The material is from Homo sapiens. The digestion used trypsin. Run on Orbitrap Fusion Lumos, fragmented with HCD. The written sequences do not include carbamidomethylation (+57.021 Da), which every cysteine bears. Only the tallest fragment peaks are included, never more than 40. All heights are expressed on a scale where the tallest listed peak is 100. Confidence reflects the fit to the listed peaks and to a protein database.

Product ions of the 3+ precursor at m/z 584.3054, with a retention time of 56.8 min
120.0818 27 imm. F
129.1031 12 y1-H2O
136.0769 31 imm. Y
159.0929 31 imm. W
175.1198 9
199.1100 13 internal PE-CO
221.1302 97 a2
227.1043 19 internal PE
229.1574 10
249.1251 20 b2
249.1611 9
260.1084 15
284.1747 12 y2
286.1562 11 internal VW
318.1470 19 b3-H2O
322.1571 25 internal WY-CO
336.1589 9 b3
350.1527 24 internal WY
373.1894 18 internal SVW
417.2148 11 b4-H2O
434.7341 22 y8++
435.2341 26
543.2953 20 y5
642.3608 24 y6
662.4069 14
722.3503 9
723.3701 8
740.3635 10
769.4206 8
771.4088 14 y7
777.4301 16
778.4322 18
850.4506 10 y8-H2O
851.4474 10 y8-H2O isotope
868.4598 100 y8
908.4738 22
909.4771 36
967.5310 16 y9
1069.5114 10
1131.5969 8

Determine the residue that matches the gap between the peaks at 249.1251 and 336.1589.
The interval measures 87.0338 and matches serine (S), residue mass 87.0320.

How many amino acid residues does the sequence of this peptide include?
15 amino acid residues.

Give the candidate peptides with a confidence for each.
TFSVWYVPEVTGTHK
Chance of being right: 99%

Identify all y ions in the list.
y2, y5, y6, y7, y8 and y9.

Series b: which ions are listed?
b2 and b3.

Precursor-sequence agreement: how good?
m/z calculated: 584.2982. Resulting error: +12.4 ppm.